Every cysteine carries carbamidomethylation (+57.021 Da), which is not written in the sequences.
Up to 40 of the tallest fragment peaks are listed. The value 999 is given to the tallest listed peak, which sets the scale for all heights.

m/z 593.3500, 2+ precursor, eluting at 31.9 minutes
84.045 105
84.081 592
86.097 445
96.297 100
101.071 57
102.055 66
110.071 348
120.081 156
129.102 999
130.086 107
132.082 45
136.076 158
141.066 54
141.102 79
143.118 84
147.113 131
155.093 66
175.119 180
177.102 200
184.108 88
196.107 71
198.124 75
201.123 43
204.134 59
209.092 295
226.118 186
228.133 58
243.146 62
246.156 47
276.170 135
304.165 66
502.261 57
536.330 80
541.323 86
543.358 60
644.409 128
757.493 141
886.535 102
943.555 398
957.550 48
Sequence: NKGELTAIIAR (confidence 99%)
Modified residues: none | Precursor error: -1.9 ppm | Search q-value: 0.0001 | Taxon: Escherichia coli | Measured neutral mass: 1184.685 Da
Explained peaks: 84.045 immonium E-18, 84.081 immonium K-17, 86.097 immonium L/I, 102.055 immonium E, 175.119 y1, 226.118 b2-17, 243.146 b2, 246.156 y2, 536.330 y10(2+), 543.358 y5, 644.409 y6, 757.493 y7, 886.535 y8, 943.555 y9

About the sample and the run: The origin of the sample is Escherichia coli. For digestion, trypsin was used. Measured on Q Exactive (HCD).